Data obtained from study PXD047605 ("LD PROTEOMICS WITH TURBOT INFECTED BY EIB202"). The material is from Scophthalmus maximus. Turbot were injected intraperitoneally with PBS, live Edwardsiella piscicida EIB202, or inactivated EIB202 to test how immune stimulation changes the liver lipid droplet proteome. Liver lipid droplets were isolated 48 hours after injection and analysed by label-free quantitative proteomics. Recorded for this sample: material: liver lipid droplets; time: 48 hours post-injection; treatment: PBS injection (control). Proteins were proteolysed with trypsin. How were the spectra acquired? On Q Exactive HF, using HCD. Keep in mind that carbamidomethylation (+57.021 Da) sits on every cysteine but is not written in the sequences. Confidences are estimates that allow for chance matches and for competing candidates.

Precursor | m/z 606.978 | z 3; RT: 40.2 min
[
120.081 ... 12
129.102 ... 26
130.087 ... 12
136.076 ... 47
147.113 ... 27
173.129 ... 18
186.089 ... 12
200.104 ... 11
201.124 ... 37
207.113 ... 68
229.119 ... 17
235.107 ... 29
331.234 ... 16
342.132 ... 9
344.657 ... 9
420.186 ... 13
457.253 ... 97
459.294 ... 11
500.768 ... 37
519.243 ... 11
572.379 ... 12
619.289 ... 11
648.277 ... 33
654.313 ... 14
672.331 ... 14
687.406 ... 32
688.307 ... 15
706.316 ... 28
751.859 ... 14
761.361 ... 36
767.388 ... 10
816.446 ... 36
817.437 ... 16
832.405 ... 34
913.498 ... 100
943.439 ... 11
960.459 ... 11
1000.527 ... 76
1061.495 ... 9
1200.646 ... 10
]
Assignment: AYGQAQSISPEDIQALK
Assignment confidence: almost certain, 99%
Chemical formula: C79H127N21O28 | Theoretical neutral mass: 1817.9159 Da | Residues whose order the peaks leave open: A1-Y2, G3-Q4, A5-Q6, A15-L16
Peak assignments:
[
120.081 ... 12 = ?
129.102 ... 26 = y1-H2O
130.087 ... 12 = y1-NH3
136.076 ... 47 = imm Y
147.113 ... 27 = y1
173.129 ... 18 = internal SI-CO
186.089 ... 12 = internal GQ
200.104 ... 11 = internal QA
201.124 ... 37 = internal SI
207.113 ... 68 = a2
229.119 ... 17 = ?
235.107 ... 29 = b2
331.234 ... 16 = y3
342.132 ... 9 = internal PED
344.657 ... 9 = ?
420.186 ... 13 = b4
457.253 ... 97 = y8 2+
459.294 ... 11 = y4
500.768 ... 37 = y9 2+
519.243 ... 11 = ?
572.379 ... 12 = y5
619.289 ... 11 = b6
648.277 ... 33 = ?
654.313 ... 14 = internal PEDIQA
672.331 ... 14 = ?
687.406 ... 32 = y6
688.307 ... 15 = b7-H2O
706.316 ... 28 = b7
751.859 ... 14 = ?
761.361 ... 36 = ?
767.388 ... 10 = ?
816.446 ... 36 = y7
817.437 ... 16 = ?
832.405 ... 34 = ?
913.498 ... 100 = y8
943.439 ... 11 = ?
960.459 ... 11 = ?
1000.527 ... 76 = y9
1061.495 ... 9 = ?
1200.646 ... 10 = y11
]
Likely also present: DLAM[Oxidation]SNLTQAIEDEQK (3+), giving 229.119 b2, 519.243 y4, 832.405 y7, 960.459 y8, 1061.495 b10